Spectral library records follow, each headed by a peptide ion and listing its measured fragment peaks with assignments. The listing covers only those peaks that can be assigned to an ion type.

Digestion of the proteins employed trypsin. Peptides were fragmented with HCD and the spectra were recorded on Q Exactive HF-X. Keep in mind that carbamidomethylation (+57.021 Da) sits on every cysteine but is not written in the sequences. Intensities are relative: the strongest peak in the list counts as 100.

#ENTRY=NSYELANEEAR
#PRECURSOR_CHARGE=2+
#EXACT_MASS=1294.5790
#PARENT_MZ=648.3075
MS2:
1. 136.078	92 = Y immonium
2. 174.090	36 = a2
3. 175.121	17 = y1
4. 184.074	5 = b2-H2O
5. 185.059	4 = b2-NH3
6. 202.085	41 = b2
7. 223.111	16 = internal SY-CO
8. 246.159	21 = y2
9. 251.106	11 = internal SY
10. 265.121	12 = internal YE-CO
11. 293.117	27 = internal YE
12. 337.154	4 = a3
13. 347.139	24 = b3-H2O
14. 348.121	10 = b3-NH3
15. 358.176	12 = y3-NH3
16. 365.150	38 = b3
17. 375.204	11 = y3
18. 380.150	8 = internal SYE
19. 476.185	4 = b4-H2O
20. 477.170	9 = b4-NH3
21. 494.192	16 = b4
22. 504.247	12 = y4
23. 601.267	4 = y5-NH3
24. 607.286	3 = b5
25. 618.292	43 = y5
26. 671.325	3 = y6-H2O
27. 672.301	3 = y6-NH3
28. 689.330	100 = y6
29. 785.389	3 = y7-NH3
30. 802.417	90 = y7
31. 913.449	14 = y8-H2O
32. 931.459	84 = y8
33. 1077.490	3 = y9-NH3
34. 1094.526	45 = y9
35. 1181.560	5 = y10
Conf.: very high

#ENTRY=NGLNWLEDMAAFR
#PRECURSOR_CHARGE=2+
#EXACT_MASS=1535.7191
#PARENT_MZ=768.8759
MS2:
1. 120.083	19 = F immonium
2. 143.120	7 = internal GL-CO
3. 144.079	13 = a2
4. 159.093	17 = W immonium
5. 171.115	6 = internal GL
6. 172.074	63 = b2
7. 175.121	23 = y1
8. 200.142	32 = internal LN-CO
9. 215.142	7 = internal LE-CO
10. 228.137	31 = internal LN
11. 243.138	6 = internal LE
12. 257.164	10 = a3
13. 267.149	9 = b3-H2O
14. 268.132	17 = b3-NH3
15. 273.138	13 = internal NW-CO
16. 285.159	87 = b3
17. 301.133	12 = internal NW
18. 322.192	12 = y2
19. 381.192	6 = b4-H2O
20. 382.177	14 = b4-NH3
21. 393.228	18 = y3
22. 399.202	14 = b4
23. 414.218	11 = internal LNW
24. 464.268	18 = y4
25. 568.255	14 = b5-NH3
26. 585.285	11 = b5
27. 595.308	42 = y5
28. 681.340	8 = b6-NH3
29. 710.337	43 = y6
30. 821.370	8 = y7-H2O
31. 839.381	95 = y7
32. 952.468	100 = y8
33. 1138.549	63 = y9
34. 1235.558	9 = y10-NH3
35. 1252.593	75 = y10
Conf.: very high